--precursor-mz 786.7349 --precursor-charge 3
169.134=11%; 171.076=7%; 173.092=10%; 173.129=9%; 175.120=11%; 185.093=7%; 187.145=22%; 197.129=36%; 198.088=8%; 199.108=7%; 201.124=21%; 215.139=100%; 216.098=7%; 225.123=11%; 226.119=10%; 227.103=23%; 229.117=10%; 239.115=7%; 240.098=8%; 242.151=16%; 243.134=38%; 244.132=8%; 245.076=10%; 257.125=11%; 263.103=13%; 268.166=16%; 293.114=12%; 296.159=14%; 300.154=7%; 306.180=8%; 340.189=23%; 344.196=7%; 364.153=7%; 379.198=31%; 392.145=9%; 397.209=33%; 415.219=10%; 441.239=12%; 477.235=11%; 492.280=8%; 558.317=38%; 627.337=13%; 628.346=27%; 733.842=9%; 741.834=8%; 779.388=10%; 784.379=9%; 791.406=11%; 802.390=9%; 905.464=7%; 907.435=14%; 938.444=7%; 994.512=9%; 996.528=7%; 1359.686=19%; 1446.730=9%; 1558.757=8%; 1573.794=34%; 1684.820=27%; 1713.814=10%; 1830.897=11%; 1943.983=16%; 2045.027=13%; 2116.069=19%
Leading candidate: ELATLQQQSPEHSLTHPELTV
Chance of being right: 0.90
Molecular formula: C102H164N28O36
Calculated monoisotopic mass: 2357.1863 Da
Explained intensity: 54%
Backbone bonds with an ion: 8 of 20
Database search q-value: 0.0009
Measured neutral mass: 2357.183 Da
Peptide ends: one end was not made by the enzyme
Annotated peaks: 558.317 [y5], 996.528 [y9], 1359.686 [y12], 1446.730 [y13], 1830.897 [y16], 1943.983 [y17], 2045.027 [y18], 2116.069 [y19], 243.134 [b2], 415.219 [b4], 201.124 [y2-H2O], 1684.820 [y15-H2O], 907.435 [y16-NH3^2+], 225.123 [b2-H2O], 296.159 [b3-H2O], 397.209 [b4-H2O], 215.139 [a2], 173.092 [internal AT], 185.093 [internal SP], 198.088 [internal QS-H2O], 199.108 [internal PE-CO], 216.098 [internal QS], 227.103 [internal PE], 239.115 [internal TH], 242.151 [internal LQ], 257.125 [internal QQ], 340.189 [internal PEL]

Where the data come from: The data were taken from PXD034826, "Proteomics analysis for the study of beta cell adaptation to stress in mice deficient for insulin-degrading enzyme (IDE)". The analysed material came from Mus musculus. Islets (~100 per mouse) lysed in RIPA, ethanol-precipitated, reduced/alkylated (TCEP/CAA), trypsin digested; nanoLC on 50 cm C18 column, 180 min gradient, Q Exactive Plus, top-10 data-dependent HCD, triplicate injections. The sample: strain: NOD; material: pancreatic islets. For digestion, trypsin was used. Multiply charged fragments may be listed at their singly charged m/z, since the data were charge-deconvoluted.